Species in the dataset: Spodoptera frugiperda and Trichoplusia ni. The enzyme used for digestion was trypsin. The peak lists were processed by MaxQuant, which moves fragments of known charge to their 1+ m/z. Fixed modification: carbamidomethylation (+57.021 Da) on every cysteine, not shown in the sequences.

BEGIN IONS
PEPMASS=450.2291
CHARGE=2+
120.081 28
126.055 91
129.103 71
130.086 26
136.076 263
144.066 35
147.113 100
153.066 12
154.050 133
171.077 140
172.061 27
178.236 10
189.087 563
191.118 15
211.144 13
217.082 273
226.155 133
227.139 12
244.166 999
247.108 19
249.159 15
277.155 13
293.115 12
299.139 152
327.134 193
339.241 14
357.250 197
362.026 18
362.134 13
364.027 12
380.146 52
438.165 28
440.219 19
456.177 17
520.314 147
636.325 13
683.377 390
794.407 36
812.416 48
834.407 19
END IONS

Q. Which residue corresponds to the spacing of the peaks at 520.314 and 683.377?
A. The interval measures 163.063 and matches tyrosine (Y), residue mass 163.063.

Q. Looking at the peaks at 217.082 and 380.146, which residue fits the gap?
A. Gap: 163.064 | Match: tyrosine (Y) | Residue mass: 163.063

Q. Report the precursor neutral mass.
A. 898.444 Da, from (m/z − 1.00728) × 2.

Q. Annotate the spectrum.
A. y1 +K 147.113, y2 +P 244.166, y3 +L 357.250, y4 +Y 520.314, y5 +Y 683.377, y6 +E 812.416, b2 +SE 217.082, b3 +Y 380.146, y1-H2O 129.103, y1-NH3 130.086, y2-H2O 226.155, y2-NH3 227.139, y3-H2O 339.241, y6-H2O 794.407, b3-H2O 362.134, a2 189.087, internal LP 211.144, internal YL-CO 249.159, internal YL 277.155, internal EY 293.115, internal YY-CO 299.139, internal YY 327.134, internal EYY-H2O 438.165, internal YYL 440.219, internal EYY 456.177, immonium Y 136.076

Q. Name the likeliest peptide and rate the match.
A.
* SEYYLPK (0.99)